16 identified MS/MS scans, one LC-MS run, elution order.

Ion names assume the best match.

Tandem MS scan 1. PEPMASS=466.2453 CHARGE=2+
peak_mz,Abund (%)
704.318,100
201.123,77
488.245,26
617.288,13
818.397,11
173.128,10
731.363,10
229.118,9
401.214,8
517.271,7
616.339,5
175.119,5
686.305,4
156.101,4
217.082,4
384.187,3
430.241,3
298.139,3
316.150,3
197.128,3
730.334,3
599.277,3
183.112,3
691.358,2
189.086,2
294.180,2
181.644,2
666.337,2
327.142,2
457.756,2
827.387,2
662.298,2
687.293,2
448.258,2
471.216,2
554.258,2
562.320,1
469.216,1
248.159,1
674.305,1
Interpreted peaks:
m/z 173.128: a2
m/z 175.119: y1
m/z 183.112: b2-H2O
m/z 201.123: b2
m/z 298.139: b3-H2O
m/z 316.150: b3
m/z 430.241: y4
m/z 517.271: y5
m/z 616.339: y6
m/z 731.363: y7
m/z 818.397: y8
Leading candidate: ISDVSPSAR, almost certain
Chemical formula: C38H66N12O15
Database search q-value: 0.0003
Organism: Saccharomyces cerevisiae
Precursor neutral mass: 930.476 Da
Probable co-eluting peptide: DISESPER (2+, m/z 466.72): b2 229.118, y3 401.214, y4 488.245, y5 617.288, y6 704.318

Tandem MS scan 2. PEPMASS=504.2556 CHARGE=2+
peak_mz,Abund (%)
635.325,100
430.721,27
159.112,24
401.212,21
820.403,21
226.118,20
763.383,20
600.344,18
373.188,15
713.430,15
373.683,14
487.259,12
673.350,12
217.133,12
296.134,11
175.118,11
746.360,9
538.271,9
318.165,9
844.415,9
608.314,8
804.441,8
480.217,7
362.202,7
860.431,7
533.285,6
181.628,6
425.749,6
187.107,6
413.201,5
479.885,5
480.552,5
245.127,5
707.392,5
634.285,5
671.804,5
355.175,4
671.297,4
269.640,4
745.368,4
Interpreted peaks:
m/z 175.118: y1
m/z 217.133: a2
m/z 226.118: internal PQ
m/z 245.127: b2
m/z 269.640: y4++
m/z 318.165: y5++
m/z 355.175: b3-H2O
m/z 373.188: b3
m/z 373.683: y6-NH3++
m/z 401.212: y3
m/z 430.721: y7++
m/z 538.271: y4
m/z 635.325: y5
m/z 745.368: y6-H2O
m/z 746.360: y6-NH3
m/z 763.383: y6
m/z 860.431: y7
Leading candidate: FPQPHPER, almost certain
Chemical formula: C46H66N14O12
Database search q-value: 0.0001
Organism: Saccharomyces cerevisiae
Precursor neutral mass: 1006.497 Da

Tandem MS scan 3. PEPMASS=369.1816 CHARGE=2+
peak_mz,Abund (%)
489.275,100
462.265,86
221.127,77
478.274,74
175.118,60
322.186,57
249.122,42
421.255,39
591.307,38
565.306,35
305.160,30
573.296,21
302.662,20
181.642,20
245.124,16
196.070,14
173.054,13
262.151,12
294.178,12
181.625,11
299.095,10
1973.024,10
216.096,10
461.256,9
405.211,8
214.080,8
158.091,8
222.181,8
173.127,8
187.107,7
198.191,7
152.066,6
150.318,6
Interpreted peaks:
m/z 158.091: y1-NH3
m/z 173.054: b2
m/z 175.118: y1
m/z 299.095: b4-H2O
m/z 302.662: y6-H2O++
m/z 305.160: y2-NH3
m/z 322.186: y2
m/z 421.255: y3
m/z 478.274: y4
m/z 565.306: y5
Leading candidate: DGSGVFR, almost certain
Chemical formula: C31H48N10O11
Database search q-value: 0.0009
Organism: Saccharomyces cerevisiae
Precursor neutral mass: 736.349 Da

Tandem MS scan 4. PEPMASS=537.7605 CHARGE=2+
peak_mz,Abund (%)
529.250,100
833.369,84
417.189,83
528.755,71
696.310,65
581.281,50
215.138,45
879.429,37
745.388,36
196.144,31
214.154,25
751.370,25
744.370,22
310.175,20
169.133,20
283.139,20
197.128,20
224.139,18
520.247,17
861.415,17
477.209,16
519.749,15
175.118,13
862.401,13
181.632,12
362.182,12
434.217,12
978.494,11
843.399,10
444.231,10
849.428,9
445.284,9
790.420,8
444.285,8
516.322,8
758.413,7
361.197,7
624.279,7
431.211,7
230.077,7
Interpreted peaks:
m/z 175.118: y1
m/z 214.154: a2
m/z 224.139: b2-H2O
m/z 361.197: b3-H2O
m/z 362.182: b3-NH3
m/z 417.189: y6++
m/z 434.217: y3
m/z 477.209: b4-NH3
m/z 528.755: precursor-H2O++
m/z 529.250: precursor-NH3++
m/z 581.281: y4
m/z 624.279: b5-NH3
m/z 696.310: y5
m/z 833.369: y6
Leading candidate: QIHDFMQR, almost certain
Chemical formula: C46H71N15O13S
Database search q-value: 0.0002
Organism: Saccharomyces cerevisiae
Precursor neutral mass: 1073.506 Da

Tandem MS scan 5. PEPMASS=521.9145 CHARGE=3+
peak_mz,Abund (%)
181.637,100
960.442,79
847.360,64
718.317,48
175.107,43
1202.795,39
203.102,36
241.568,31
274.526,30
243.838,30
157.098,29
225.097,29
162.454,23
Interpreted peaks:
m/z 175.107: a2
m/z 203.102: b2
m/z 718.317: y6
m/z 847.360: y7
m/z 960.442: y8
Leading candidate: TTSAGSVLEDTSMHK, highly likely
Chemical formula: C63H106N18O26S
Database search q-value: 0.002
Organism: Saccharomyces cerevisiae
Precursor neutral mass: 1562.722 Da

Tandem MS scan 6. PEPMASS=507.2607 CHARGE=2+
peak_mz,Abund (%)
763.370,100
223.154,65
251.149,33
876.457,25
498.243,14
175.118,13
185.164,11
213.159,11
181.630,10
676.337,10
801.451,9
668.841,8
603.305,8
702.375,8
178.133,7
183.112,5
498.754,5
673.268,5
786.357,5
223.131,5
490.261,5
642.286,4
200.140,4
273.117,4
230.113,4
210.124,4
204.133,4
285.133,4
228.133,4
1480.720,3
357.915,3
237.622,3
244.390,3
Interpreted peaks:
m/z 175.118: y1
m/z 223.154: a2
m/z 251.149: b2
m/z 273.117: y2-NH3
m/z 490.261: y4
m/z 498.754: precursor-NH3++
m/z 676.337: y5
m/z 763.370: y6
m/z 876.457: y7
Leading candidate: HISWSIDR, almost certain
Chemical formula: C45H68N14O13
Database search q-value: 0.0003
Organism: Saccharomyces cerevisiae
Precursor neutral mass: 1012.507 Da

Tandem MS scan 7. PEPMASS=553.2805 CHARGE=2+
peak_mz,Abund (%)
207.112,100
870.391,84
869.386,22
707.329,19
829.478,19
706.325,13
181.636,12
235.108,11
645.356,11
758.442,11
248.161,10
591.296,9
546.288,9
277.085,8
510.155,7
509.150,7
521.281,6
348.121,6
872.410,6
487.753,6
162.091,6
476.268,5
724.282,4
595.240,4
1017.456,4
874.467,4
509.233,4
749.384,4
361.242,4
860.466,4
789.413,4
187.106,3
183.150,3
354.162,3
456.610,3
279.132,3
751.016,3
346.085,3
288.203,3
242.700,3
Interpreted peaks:
m/z 277.085: b2
m/z 288.203: y2
m/z 348.121: b3
m/z 521.281: precursor-CH4SO++
m/z 546.288: y4
m/z 645.356: y5
m/z 758.442: y6
m/z 829.478: y7
Leading candidate: M(ox)EALVEEIR, highly likely
Chemical formula: C46H80N12O17S
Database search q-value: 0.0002
Organism: Saccharomyces cerevisiae
Precursor neutral mass: 1104.546 Da

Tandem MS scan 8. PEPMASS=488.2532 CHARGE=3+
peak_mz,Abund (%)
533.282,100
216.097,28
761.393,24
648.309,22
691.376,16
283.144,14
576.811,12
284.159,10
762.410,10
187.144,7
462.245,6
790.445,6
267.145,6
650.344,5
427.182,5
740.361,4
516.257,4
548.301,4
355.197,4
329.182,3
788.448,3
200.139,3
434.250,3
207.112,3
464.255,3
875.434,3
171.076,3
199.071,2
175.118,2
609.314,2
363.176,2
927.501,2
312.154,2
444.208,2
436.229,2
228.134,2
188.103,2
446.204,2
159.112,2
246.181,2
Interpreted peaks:
m/z 159.112: y3++
m/z 246.181: y2
m/z 283.144: a2
m/z 464.255: y8++
m/z 548.301: y10++
m/z 576.811: y11++
m/z 650.344: y12++
m/z 691.376: y6
m/z 790.445: y7
m/z 927.501: y8
Leading candidate: YFGPAHVPNYAVK, almost certain
Chemical formula: C71H99N17O17
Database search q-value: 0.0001
Organism: Saccharomyces cerevisiae
Precursor neutral mass: 1461.738 Da
Probable co-eluting peptide: TNLDPFNR (2+, m/z 488.74): y1 175.118, b2 216.097, b3 329.182, y3 436.229, b4 444.208, y4 533.282, y5 648.309, y6 761.393, y7 875.434

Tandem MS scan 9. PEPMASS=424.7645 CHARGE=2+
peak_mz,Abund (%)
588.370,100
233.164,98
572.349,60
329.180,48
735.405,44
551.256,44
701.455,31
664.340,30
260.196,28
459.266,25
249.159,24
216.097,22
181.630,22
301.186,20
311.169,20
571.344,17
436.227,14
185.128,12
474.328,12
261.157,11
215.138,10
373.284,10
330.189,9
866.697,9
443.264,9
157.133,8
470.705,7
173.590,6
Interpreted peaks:
m/z 215.138: internal TL
m/z 216.097: internal NT
m/z 233.164: a2
m/z 260.196: y2
m/z 261.157: b2
m/z 311.169: internal INT-H2O
m/z 329.180: internal INT
m/z 373.284: y3
m/z 474.328: y4
m/z 571.344: y5-NH3
m/z 588.370: y5
m/z 701.455: y6
Leading candidate: FINTLIK, highly likely or FLNTIIK, less likely
These differ only by I and L, which have the same mass.
Chemical formula: C41H69N9O10
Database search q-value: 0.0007
Precursor neutral mass: 847.514 Da

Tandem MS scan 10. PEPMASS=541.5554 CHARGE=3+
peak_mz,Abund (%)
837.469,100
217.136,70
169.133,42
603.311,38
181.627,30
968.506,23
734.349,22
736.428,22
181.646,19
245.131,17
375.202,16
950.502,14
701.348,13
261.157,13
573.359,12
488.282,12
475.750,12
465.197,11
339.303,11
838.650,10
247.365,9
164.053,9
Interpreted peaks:
m/z 261.157: y3
m/z 375.202: y4
m/z 488.282: y5
m/z 603.311: y6
m/z 734.349: y7
Leading candidate: DDGHYDWMDLNGGK, highly likely
Chemical formula: C69H95N19O25S
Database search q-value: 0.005
Organism: Saccharomyces cerevisiae
Precursor neutral mass: 1621.644 Da

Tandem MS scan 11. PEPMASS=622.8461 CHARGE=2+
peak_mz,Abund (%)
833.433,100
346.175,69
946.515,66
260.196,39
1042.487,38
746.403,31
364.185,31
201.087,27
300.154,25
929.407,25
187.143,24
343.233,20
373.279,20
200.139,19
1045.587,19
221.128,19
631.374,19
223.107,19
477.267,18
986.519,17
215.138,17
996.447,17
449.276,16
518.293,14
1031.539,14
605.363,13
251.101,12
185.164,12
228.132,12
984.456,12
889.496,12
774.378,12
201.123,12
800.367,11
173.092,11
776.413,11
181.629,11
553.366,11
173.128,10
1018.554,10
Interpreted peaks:
m/z 200.139: a2
m/z 228.132: b2
m/z 776.413: y7
m/z 889.496: y8
Leading candidate: NLQLLDLSSNK, highly likely
Chemical formula: C53H93N15O19
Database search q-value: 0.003
Organism: Saccharomyces cerevisiae
Precursor neutral mass: 1243.678 Da

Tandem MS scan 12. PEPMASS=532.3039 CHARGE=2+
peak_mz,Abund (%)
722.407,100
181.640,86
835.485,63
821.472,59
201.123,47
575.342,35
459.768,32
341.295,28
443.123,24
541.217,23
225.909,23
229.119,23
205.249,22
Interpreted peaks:
m/z 201.123: a2
m/z 229.119: b2
m/z 575.342: y5
m/z 722.407: y6
m/z 835.485: y7
Leading candidate: EVIFTDVLK, highly likely
Chemical formula: C50H82N10O15
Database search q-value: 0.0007
Organism: Saccharomyces cerevisiae
Precursor neutral mass: 1062.593 Da

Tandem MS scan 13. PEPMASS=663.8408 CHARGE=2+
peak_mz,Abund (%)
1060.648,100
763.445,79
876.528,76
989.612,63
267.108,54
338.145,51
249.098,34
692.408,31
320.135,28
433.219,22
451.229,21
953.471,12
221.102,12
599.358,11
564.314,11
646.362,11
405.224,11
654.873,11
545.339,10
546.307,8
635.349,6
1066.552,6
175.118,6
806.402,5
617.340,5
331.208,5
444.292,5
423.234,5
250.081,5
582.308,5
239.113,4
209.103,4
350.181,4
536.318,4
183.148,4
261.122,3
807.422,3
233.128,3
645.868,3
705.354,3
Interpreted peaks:
m/z 233.128: a2
m/z 261.122: b2
m/z 582.308: y10++
m/z 705.354: y6
m/z 806.402: y7
m/z 953.471: y8
m/z 1066.552: y9
Leading candidate: YPIFTGESWVK, highly likely
Chemical formula: C65H91N13O17
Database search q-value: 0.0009
Organism: Saccharomyces cerevisiae
Precursor neutral mass: 1325.667 Da

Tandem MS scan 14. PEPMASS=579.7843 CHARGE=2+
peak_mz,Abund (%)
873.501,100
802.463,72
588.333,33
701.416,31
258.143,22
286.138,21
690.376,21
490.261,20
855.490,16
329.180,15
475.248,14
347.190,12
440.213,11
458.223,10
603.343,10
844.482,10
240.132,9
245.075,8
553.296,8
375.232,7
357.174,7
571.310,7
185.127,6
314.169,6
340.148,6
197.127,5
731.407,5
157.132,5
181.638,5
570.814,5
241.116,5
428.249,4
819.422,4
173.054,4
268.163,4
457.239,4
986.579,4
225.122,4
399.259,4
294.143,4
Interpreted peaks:
m/z 197.127: a2
m/z 225.122: b2
m/z 340.148: b3
m/z 375.232: y3
m/z 490.261: y4
m/z 603.343: y5
m/z 690.376: y6
m/z 819.422: y7
Leading candidate: (pyro)-QLDESLDSLR, highly likely
Chemical formula: C48H79N13O20
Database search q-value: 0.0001
Organism: Saccharomyces cerevisiae
Precursor neutral mass: 1157.554 Da

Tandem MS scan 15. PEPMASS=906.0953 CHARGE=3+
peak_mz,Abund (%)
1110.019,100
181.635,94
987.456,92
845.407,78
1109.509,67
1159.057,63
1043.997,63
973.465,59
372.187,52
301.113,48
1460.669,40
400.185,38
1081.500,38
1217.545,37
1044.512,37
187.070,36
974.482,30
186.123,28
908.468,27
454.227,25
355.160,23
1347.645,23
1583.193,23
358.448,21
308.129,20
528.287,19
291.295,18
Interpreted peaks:
m/z 187.070: b2
m/z 301.113: b3
m/z 372.187: a4
m/z 400.185: b4
m/z 454.227: internal DQPL
m/z 845.407: y7
m/z 973.465: y8
m/z 987.456: y17++
m/z 1043.997: y18++
m/z 1109.509: y19++
m/z 1110.019: y19++ isotope
m/z 1159.057: y20++
m/z 1217.545: y10
m/z 1460.669: y12
Leading candidate: GENVVMLGEVDIDKEDQPLEAMER, highly likely
Chemical formula: C113H186N30O43S2
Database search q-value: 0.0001
Organism: Saccharomyces cerevisiae
Precursor neutral mass: 2715.264 Da

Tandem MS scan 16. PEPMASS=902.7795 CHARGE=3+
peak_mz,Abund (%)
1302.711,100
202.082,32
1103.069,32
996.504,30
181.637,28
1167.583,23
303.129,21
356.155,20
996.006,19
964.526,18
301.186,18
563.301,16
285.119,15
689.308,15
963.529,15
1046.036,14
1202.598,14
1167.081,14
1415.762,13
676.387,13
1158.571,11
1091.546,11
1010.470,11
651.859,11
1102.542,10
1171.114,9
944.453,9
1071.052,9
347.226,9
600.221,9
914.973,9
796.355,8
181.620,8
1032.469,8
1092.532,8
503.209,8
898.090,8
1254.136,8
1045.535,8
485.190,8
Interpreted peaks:
m/z 202.082: b2
m/z 285.119: b3-H2O
m/z 303.129: b3
m/z 347.226: y3
m/z 356.155: b4-H2O
m/z 485.190: b5-H2O
m/z 503.209: b5
m/z 563.301: y5
m/z 600.221: b6-NH3
m/z 651.859: y12++
m/z 676.387: y6
m/z 963.529: y9
m/z 964.526: y9 isotope
m/z 996.006: y17++
m/z 996.504: y17++ isotope
m/z 1045.535: y18++
m/z 1046.036: y18++ isotope
m/z 1158.571: y20-NH3++
m/z 1167.081: y20++
m/z 1167.583: y20++ isotope
m/z 1202.598: y21++
m/z 1302.711: y12
Leading candidate: SNTAENVYM(ox)QHIPEISSLLTDLSK, highly likely
Chemical formula: C116H188N30O42S
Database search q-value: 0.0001
Organism: Saccharomyces cerevisiae
Precursor neutral mass: 2705.317 Da

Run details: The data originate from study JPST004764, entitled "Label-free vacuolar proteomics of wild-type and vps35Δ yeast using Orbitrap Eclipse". Species of origin: Saccharomyces cerevisiae. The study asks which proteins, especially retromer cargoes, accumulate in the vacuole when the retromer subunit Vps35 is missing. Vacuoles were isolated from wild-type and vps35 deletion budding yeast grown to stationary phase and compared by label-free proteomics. Conditions of this sample: strain: BY4741; material: isolated vacuoles; genotype: vps35 deletion; time: stationary phase. Digestion of the proteins employed trypsin. The spectra come from Orbitrap Eclipse, and fragmentation was by HCD.